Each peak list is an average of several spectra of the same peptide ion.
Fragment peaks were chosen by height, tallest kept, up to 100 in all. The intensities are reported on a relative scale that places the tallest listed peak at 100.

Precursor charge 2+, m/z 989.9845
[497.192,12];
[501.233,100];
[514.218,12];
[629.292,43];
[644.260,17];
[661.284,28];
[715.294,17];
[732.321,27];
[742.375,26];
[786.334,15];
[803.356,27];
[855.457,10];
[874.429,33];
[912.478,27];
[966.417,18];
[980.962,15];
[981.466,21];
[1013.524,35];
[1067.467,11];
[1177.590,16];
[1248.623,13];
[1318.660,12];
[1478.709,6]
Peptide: SGSPANFAAYTGLLQPNDR [0.99]
Formula: C86H131N25O29 | Matched intensity: 95% | Residues whose order the peaks leave open: S1-S3, P4-N6, P16-R19
Assignments: y4 (501.23) | y5 (629.29) | y9 (1013.52) | y16^2 (874.43) | b7 (661.28) | b8 (732.32) | y8 (912.48) | b9 (803.36) | y6 (742.38) | precursor-NH3^2 (981.47) | b10 (966.42) | b7-NH3 (644.26) | b8-NH3 (715.29) | precursor-H2O^2 (980.96) | b9-NH3 (786.33) | y12 (1318.66) | b6-NH3 (497.19) | b6 (514.22) | b11 (1067.47) | y7 (855.46) | b15 (1478.71)

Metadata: Origin (species): Zea mays. The spectra were recorded with CID fragmentation.